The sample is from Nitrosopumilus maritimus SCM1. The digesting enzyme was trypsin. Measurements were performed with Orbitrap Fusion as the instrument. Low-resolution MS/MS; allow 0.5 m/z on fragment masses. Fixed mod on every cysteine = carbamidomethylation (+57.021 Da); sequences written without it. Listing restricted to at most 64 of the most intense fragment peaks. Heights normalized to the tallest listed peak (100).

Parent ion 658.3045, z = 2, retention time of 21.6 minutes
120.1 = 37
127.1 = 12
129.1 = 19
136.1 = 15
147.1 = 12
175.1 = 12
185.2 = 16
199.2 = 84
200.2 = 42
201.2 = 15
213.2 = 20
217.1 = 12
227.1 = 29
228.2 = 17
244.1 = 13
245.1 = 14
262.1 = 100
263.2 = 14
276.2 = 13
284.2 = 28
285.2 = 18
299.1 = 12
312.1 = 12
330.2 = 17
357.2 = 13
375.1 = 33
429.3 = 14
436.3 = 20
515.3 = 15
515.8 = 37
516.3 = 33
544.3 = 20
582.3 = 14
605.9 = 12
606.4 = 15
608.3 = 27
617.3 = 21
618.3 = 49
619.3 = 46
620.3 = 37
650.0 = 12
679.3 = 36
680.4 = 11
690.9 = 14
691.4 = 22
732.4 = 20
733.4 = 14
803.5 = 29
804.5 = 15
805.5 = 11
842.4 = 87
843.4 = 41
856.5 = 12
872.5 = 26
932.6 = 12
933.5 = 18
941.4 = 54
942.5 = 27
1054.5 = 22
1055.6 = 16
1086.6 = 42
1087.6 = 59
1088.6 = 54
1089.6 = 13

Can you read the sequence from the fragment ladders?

For the precursor at m/z 658.3045 in charge state 2+, the neutral mass is 1314.594 Da.

y series, read from the C-terminus, starting from water plus a proton (19.018):
y1 147.1: +128.1 = K/Q
y2 276.2: +129.1 = E
y3 436.3: +160.1 = C(+57.02)
y5 608.3: +172.0 = a gap, perhaps A + T, or D + G
y6 679.3: +71.0 = A
y7 842.4: +163.1 = Y
y8 941.4: +99.0 = V
y9 1054.5: +113.1 = L/I
MH+ - last y ion: 261.1 = a gap, perhaps C(+57.02) + T, or F + N, or M(+15.99) + N

b ions read from the N-terminal end; the starting point is a proton (1.007):
b2 262.1: +261.1 = a gap, perhaps C(+57.02) + T, or F + N, or M(+15.99) + N
b3 375.1: +113.0 = L/I

These singly charged ions give only part of the sequence: [261.1]LVYA[172.0]CE(K/Q). Any L could be I.

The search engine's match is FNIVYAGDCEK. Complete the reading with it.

- FN: calculated 261.111, observed 261.1
- GD: calculated 172.048, observed 172.0
The whole peptide comes to 1314.591 Da, against 1314.594 measured.

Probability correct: 0.99
Annotation: 147.1 -> y1, 276.2 -> y2, 436.3 -> y3, 608.3 -> y5, 679.3 -> y6, 842.4 -> y7, 941.4 -> y8, 1054.5 -> y9, 262.1 -> b2, 375.1 -> b3, 129.1 -> y1-H2O, 244.1 -> b2-H2O, 245.1 -> b2-NH3, 357.2 -> b3-H2O, 691.4 -> b6-NH3, 136.1 -> Y immonium, 680.4 -> y6 isotope, 843.4 -> y7 isotope, 942.5 -> y8 isotope, 1055.6 -> y9 isotope